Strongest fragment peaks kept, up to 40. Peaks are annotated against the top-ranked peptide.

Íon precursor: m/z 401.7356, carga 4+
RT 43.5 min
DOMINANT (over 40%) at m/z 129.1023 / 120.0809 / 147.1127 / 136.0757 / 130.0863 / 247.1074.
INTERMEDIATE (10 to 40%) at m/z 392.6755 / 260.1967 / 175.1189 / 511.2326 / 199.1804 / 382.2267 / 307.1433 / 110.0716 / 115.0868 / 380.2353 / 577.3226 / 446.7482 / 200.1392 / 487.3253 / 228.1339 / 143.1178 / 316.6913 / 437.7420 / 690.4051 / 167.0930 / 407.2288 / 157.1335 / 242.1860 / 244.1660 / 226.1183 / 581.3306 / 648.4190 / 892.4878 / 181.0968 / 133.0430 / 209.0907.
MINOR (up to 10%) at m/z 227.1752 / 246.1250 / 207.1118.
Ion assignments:
y1 +K: 147.11
y2 +I: 260.20
y4 +NL: 487.33
y4(2+): 244.17
b5: 648.42
b6(2+) +D: 382.23
b7 +E: 892.49
b7(2+): 446.75
y1-H2O: 129.10
y1-NH3: 130.09
y2-H2O: 242.19
b7-H2O(2+): 437.74
a1: 143.12
imm(H): 110.07
Best candidate: [Carbamidomethyl]-LKHLVDEPQNLIK - unlikely; LKH[Carbamidomethyl]LVDEPQNLIK - unlikely; LK[Carbamidomethyl]HLVDEPQNLIK - unlikely
These differ only in where the modification sits.

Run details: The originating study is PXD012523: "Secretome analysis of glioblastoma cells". Taxonomy: Homo sapiens. Digestion protease: trypsin. Setup: Q Exactive, HCD.